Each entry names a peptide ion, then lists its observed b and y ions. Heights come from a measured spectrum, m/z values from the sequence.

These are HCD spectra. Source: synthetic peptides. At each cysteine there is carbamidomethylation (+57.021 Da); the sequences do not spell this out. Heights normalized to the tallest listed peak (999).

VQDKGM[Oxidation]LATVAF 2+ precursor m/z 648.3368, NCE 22
    m/z: 166.09 | intensity: 666 | label: y1
    m/z: 237.12 | intensity: 666 | label: y2
    m/z: 480.74 | intensity: 333 | label: b9²⁺
    m/z: 530.28 | intensity: 666 | label: b10²⁺
    m/z: 565.80 | intensity: 999 | label: b11²⁺
    m/z: 960.48 | intensity: 333 | label: b9
    m/z: 1059.55 | intensity: 666 | label: b10

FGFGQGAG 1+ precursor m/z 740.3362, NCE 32
    m/z: 147.08 | intensity: 200 | label: y2
    m/z: 204.10 | intensity: 160 | label: y3
    m/z: 205.10 | intensity: 999 | label: b2
    m/z: 332.16 | intensity: 340 | label: y4
    m/z: 352.17 | intensity: 609 | label: b3
    m/z: 389.18 | intensity: 230 | label: y5
    m/z: 409.19 | intensity: 450 | label: b4
    m/z: 536.25 | intensity: 160 | label: y6
    m/z: 537.25 | intensity: 340 | label: b5
    m/z: 593.27 | intensity: 70 | label: y7
    m/z: 594.27 | intensity: 130 | label: b6
    m/z: 665.30 | intensity: 130 | label: b7

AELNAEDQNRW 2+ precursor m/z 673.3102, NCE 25
    m/z: 201.09 | intensity: 969 | label: b2
    m/z: 205.10 | intensity: 100 | label: y1
    m/z: 314.17 | intensity: 330 | label: b3
    m/z: 361.20 | intensity: 110 | label: y2
    m/z: 428.21 | intensity: 230 | label: b4
    m/z: 459.71 | intensity: 30 | label: y7²⁺
    m/z: 475.24 | intensity: 220 | label: y3
    m/z: 499.25 | intensity: 270 | label: b5
    m/z: 516.73 | intensity: 130 | label: y8²⁺
    m/z: 571.27 | intensity: 140 | label: b10²⁺
    m/z: 573.27 | intensity: 749 | label: y9²⁺
    m/z: 603.30 | intensity: 270 | label: y4
    m/z: 628.29 | intensity: 90 | label: b6
    m/z: 637.79 | intensity: 50 | label: y10²⁺
    m/z: 718.33 | intensity: 679 | label: y5
    m/z: 743.32 | intensity: 40 | label: b7
    m/z: 847.37 | intensity: 999 | label: y6
    m/z: 871.38 | intensity: 20 | label: b8
    m/z: 918.41 | intensity: 879 | label: y7
    m/z: 985.42 | intensity: 10 | label: b9
    m/z: 1032.45 | intensity: 999 | label: y8
    m/z: 1141.52 | intensity: 50 | label: b10
    m/z: 1145.53 | intensity: 370 | label: y9

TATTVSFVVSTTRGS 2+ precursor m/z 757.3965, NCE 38
    m/z: 106.05 | intensity: 20 | label: y1
    m/z: 173.09 | intensity: 549 | label: b2
    m/z: 274.14 | intensity: 110 | label: b3
    m/z: 319.17 | intensity: 40 | label: y3
    m/z: 375.19 | intensity: 30 | label: b4
    m/z: 420.22 | intensity: 80 | label: y4
    m/z: 521.27 | intensity: 130 | label: y5
    m/z: 608.30 | intensity: 370 | label: y6
    m/z: 707.37 | intensity: 480 | label: y7
    m/z: 806.44 | intensity: 380 | label: y8
    m/z: 807.42 | intensity: 90 | label: b8
    m/z: 953.51 | intensity: 370 | label: y9
    m/z: 1040.54 | intensity: 999 | label: y10
    m/z: 1139.61 | intensity: 220 | label: y11
    m/z: 1240.65 | intensity: 130 | label: y12
    m/z: 1341.70 | intensity: 60 | label: y13

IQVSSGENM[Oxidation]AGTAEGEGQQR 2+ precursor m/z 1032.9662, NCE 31
    m/z: 175.12 | intensity: 140 | label: y1
    m/z: 242.15 | intensity: 999 | label: b2
    m/z: 303.18 | intensity: 90 | label: y2
    m/z: 341.22 | intensity: 200 | label: b3
    m/z: 428.25 | intensity: 40 | label: b4
    m/z: 431.24 | intensity: 30 | label: y3
    m/z: 488.26 | intensity: 310 | label: y4
    m/z: 617.30 | intensity: 60 | label: y5
    m/z: 674.32 | intensity: 519 | label: y6
    m/z: 701.35 | intensity: 20 | label: b7
    m/z: 803.36 | intensity: 280 | label: y7
    m/z: 862.86 | intensity: 30 | label: y17²⁺
    m/z: 874.40 | intensity: 310 | label: y8
    m/z: 912.39 | intensity: 20 | label: y18²⁺
    m/z: 962.42 | intensity: 40 | label: b9
    m/z: 975.45 | intensity: 200 | label: y9
    m/z: 1032.47 | intensity: 480 | label: y10
    m/z: 1103.51 | intensity: 400 | label: y11
    m/z: 1250.54 | intensity: 100 | label: y12
    m/z: 1364.59 | intensity: 150 | label: y13
    m/z: 1493.63 | intensity: 30 | label: y14
    m/z: 1550.65 | intensity: 100 | label: y15
    m/z: 1637.68 | intensity: 80 | label: y16
    m/z: 1724.71 | intensity: 150 | label: y17
    m/z: 1823.78 | intensity: 60 | label: y18

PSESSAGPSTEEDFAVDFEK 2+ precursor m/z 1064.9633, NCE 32
    m/z: 147.11 | intensity: 370 | label: y1
    m/z: 185.09 | intensity: 500 | label: b2
    m/z: 276.16 | intensity: 290 | label: y2
    m/z: 314.13 | intensity: 579 | label: b3
    m/z: 401.17 | intensity: 509 | label: b4
    m/z: 423.22 | intensity: 589 | label: y3
    m/z: 488.20 | intensity: 100 | label: b5
    m/z: 538.25 | intensity: 999 | label: y4
    m/z: 559.24 | intensity: 260 | label: b6
    m/z: 616.26 | intensity: 170 | label: b7
    m/z: 637.32 | intensity: 440 | label: y5
    m/z: 708.36 | intensity: 519 | label: y6
    m/z: 757.34 | intensity: 100 | label: y13²⁺
    m/z: 785.85 | intensity: 80 | label: y14²⁺
    m/z: 855.42 | intensity: 390 | label: y7
    m/z: 970.45 | intensity: 270 | label: y8
    m/z: 1030.43 | intensity: 110 | label: b11
    m/z: 1099.49 | intensity: 230 | label: y9
    m/z: 1228.54 | intensity: 260 | label: y10
    m/z: 1274.50 | intensity: 160 | label: b13
    m/z: 1329.58 | intensity: 290 | label: y11
    m/z: 1416.62 | intensity: 170 | label: y12
    m/z: 1513.67 | intensity: 629 | label: y13
    m/z: 1570.69 | intensity: 859 | label: y14
    m/z: 1641.73 | intensity: 250 | label: y15
    m/z: 1728.76 | intensity: 100 | label: y16

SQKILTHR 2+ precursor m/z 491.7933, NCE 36
    m/z: 175.12 | intensity: 460 | label: y1
    m/z: 216.10 | intensity: 330 | label: b2
    m/z: 312.18 | intensity: 100 | label: y2
    m/z: 344.19 | intensity: 60 | label: b3
    m/z: 384.25 | intensity: 110 | label: y6²⁺
    m/z: 413.23 | intensity: 310 | label: y3
    m/z: 457.28 | intensity: 130 | label: b4
    m/z: 526.31 | intensity: 919 | label: y4
    m/z: 639.39 | intensity: 999 | label: y5
    m/z: 767.49 | intensity: 719 | label: y6

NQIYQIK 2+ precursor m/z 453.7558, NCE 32
    m/z: 147.11 | intensity: 260 | label: y1
    m/z: 243.11 | intensity: 390 | label: b2
    m/z: 260.20 | intensity: 350 | label: y2
    m/z: 276.16 | intensity: 10 | label: y4²⁺
    m/z: 356.19 | intensity: 80 | label: b3
    m/z: 388.26 | intensity: 150 | label: y3
    m/z: 551.32 | intensity: 999 | label: y4
    m/z: 664.40 | intensity: 490 | label: y5
    m/z: 792.46 | intensity: 30 | label: y6

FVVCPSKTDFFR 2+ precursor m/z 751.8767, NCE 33
    m/z: 175.12 | intensity: 90 | label: y1
    m/z: 247.14 | intensity: 659 | label: b2
    m/z: 322.19 | intensity: 20 | label: y2
    m/z: 346.21 | intensity: 170 | label: b3
    m/z: 450.73 | intensity: 20 | label: y7²⁺
    m/z: 469.26 | intensity: 200 | label: y3
    m/z: 499.26 | intensity: 230 | label: y8²⁺
    m/z: 506.24 | intensity: 30 | label: b4
    m/z: 579.27 | intensity: 360 | label: y9²⁺
    m/z: 584.28 | intensity: 40 | label: y4
    m/z: 628.81 | intensity: 150 | label: y10²⁺
    m/z: 678.34 | intensity: 50 | label: y11²⁺
    m/z: 685.33 | intensity: 130 | label: y5
    m/z: 813.43 | intensity: 60 | label: y6
    m/z: 900.46 | intensity: 110 | label: y7
    m/z: 997.51 | intensity: 999 | label: y8
    m/z: 1034.50 | intensity: 20 | label: b9
    m/z: 1157.54 | intensity: 340 | label: y9
    m/z: 1256.61 | intensity: 260 | label: y10